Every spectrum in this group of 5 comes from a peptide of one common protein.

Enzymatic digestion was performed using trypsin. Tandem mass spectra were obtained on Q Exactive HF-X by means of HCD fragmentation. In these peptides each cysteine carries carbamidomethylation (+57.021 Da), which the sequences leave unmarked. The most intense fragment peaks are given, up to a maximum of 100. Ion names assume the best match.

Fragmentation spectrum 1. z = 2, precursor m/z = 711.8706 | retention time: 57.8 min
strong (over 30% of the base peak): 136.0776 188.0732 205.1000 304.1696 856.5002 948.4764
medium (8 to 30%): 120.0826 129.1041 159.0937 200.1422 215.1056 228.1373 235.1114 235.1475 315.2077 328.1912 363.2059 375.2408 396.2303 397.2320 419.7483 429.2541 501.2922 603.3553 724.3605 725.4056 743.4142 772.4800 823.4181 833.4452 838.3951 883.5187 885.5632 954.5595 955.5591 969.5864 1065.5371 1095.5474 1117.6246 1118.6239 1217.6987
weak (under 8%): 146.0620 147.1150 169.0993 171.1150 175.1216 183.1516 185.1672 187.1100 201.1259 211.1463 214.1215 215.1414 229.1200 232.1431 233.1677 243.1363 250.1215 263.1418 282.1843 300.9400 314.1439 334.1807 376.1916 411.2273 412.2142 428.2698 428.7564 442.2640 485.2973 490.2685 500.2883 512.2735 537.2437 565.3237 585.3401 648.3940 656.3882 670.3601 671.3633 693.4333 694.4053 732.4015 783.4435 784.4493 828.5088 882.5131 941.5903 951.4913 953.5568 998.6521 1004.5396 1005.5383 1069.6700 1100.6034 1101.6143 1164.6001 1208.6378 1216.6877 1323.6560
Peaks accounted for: F immonium 120.0826, y1 175.1216, a2 187.1100, b2 215.1056, b3 328.1912, y3 375.2408, y4 490.2685, y5-H2O 585.3401, y5 603.3553, y6 732.4015, y7 833.4452, y8 948.4764, y9 1095.5474, y10 1208.6378, y11 1323.6560
Peptide call: VDLFDTEIDSLR
Est. probability: 0.99

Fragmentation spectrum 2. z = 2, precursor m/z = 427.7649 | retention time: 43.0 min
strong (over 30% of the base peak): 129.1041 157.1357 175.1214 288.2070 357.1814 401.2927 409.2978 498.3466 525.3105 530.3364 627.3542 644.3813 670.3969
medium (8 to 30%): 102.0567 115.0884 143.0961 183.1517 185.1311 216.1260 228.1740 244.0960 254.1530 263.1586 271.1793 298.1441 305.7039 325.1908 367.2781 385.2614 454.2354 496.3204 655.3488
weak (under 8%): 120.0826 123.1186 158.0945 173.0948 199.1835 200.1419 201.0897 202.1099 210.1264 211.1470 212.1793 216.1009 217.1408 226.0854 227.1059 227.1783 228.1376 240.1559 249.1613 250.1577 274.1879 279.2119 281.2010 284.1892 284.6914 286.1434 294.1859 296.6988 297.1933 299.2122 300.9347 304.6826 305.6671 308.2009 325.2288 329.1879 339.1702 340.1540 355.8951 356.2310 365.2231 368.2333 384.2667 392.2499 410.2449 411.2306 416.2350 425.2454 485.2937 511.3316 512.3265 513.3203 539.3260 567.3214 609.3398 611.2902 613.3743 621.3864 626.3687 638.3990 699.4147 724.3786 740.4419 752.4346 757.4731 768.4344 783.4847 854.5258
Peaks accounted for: a2 157.1357, y1-NH3 158.0945, y1 175.1214, b2 185.1311, y2-NH3 271.1793, int(LGD) 286.1434, y2 288.2070, a4 329.1879, b4-H2O 339.1702, b4 357.1814, y3-NH3 368.2333, y3 385.2614, y4 498.3466, a6 539.3260, b6 567.3214, y5 613.3743, y6 670.3969, y7 783.4847, prec 854.5258
Peptide call: ALGDIPLR
Est. probability: 0.99

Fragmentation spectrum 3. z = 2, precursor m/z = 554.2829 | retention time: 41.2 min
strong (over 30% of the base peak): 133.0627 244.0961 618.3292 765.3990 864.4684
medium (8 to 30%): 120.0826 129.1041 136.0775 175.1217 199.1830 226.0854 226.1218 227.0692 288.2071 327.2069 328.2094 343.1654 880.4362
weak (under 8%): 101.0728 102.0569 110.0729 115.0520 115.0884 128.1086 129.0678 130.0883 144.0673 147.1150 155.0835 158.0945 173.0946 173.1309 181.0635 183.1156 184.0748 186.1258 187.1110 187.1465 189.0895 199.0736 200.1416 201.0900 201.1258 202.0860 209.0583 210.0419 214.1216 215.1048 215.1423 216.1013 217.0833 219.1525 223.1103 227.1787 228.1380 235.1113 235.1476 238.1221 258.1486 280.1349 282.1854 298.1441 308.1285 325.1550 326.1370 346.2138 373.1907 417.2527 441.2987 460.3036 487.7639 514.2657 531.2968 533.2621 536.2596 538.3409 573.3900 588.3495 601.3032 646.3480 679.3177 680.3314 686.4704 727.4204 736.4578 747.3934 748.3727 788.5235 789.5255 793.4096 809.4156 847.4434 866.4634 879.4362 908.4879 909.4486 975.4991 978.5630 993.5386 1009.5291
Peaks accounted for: Q immonium 101.0728, E immonium 102.0569, F immonium 120.0826, y1-NH3 158.0945, y1 175.1217, int(SN-H2O) 184.0748, int(QV-CO) 200.1416, int(SN) 202.0860, a2 216.1013, b2-H2O 226.0854, b2-NH3 227.0692, int(QV) 228.1380, int(FS) 235.1113, b2 244.0961, y2 288.2071, b3-H2O 325.1550, b3-NH3 326.1370, b3 343.1654, y3 417.2527, y8-H2O^2 487.7639, y4-NH3 514.2657, y4 531.2968, y5-NH3 601.3032, y5 618.3292, y6-H2O 747.3934, y6-NH3 748.3727, y6 765.3990, y7-NH3 847.4434, y7 864.4684, y8-NH3 975.4991
Peptide call: DQVFSNELR
Est. probability: 0.99

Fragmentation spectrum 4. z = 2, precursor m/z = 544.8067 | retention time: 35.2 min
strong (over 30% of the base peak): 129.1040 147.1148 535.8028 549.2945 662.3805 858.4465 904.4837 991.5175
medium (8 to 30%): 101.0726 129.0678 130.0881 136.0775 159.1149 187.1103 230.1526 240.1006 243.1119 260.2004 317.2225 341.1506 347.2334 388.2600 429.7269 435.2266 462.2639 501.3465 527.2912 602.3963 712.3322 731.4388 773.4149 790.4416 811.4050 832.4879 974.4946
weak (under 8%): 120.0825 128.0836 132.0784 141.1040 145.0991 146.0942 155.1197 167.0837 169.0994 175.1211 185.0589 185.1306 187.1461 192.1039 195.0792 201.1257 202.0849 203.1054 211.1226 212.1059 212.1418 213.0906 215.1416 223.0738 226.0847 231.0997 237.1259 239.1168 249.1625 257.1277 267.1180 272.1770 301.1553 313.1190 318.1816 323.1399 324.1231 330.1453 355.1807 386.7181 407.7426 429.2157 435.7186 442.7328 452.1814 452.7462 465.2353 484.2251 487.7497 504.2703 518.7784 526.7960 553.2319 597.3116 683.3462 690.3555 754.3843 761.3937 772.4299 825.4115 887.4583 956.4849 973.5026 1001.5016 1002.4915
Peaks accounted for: a1 101.0726, y1-H2O 129.1040, y1-NH3 130.0881, y1 147.1148, b2-H2O 239.1168, b2-NH3 240.1006, b2 257.1277, y2 260.2004, y3 317.2225, b3-NH3 341.1506, y4 388.2600, y8-H2O^2 407.7426, y5 501.3465, prec-H2O^2 535.8028, y6 602.3963, b6-H2O 683.3462, y7 731.4388, b7-H2O 754.3843, b8-H2O 811.4050, y8 832.4879
Peptide call: QQTETIAGIK
Est. probability: 0.99

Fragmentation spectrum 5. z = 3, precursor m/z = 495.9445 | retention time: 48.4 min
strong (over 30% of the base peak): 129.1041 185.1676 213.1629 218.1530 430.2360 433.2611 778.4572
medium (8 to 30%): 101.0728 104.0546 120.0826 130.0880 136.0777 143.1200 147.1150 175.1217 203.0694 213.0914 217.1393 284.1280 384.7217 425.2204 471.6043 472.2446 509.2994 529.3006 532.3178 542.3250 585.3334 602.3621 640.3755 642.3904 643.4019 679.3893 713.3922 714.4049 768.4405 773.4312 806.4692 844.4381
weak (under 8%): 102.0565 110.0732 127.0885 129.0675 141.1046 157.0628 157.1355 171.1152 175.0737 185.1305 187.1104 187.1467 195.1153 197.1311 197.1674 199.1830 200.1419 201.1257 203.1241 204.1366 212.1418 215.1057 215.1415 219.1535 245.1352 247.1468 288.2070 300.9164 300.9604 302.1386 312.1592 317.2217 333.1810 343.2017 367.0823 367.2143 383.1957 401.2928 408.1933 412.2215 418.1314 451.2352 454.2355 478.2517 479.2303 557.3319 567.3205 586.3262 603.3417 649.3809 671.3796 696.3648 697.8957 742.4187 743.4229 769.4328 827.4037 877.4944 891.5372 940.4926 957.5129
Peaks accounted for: Q immonium 101.0728, E immonium 102.0565, M immonium 104.0546, y1-H2O 129.1041, y1-NH3 130.0880, y1 147.1150, y2-H2O 200.1419, y2-NH3 201.1257, y2 218.1530, int(PDA) 284.1280, int(VPD) 312.1592, y3 333.1810, b3 343.2017, int(VPDA) 383.1957, y4-H2O 412.2215, y4 430.2360, b4-H2O 454.2355, b4 472.2446, y5 529.3006, b5-H2O 567.3205, b5 585.3334, y6 642.3904, b6-NH3 696.3648, b6 713.3922, y7 773.4312, b7-NH3 827.4037, b7 844.4381, b8-NH3 940.4926, b8 957.5129
Peptide call: KVDELQMLVPDAK
Est. probability: 0.99

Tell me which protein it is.
Transcription-repair-coupling factor (mfd, A0AAW8R9C1, Carnobacterium divergens).

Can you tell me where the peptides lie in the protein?
VDLFDTEIDSLR (193-204), DQVFSNELR (341-349), QQTETIAGIK (712-721), KVDELQMLVPDAK (846-858), ALGDIPLR (1122-1129).

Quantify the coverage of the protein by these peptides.
They cover 52 of 1177 residues (4%).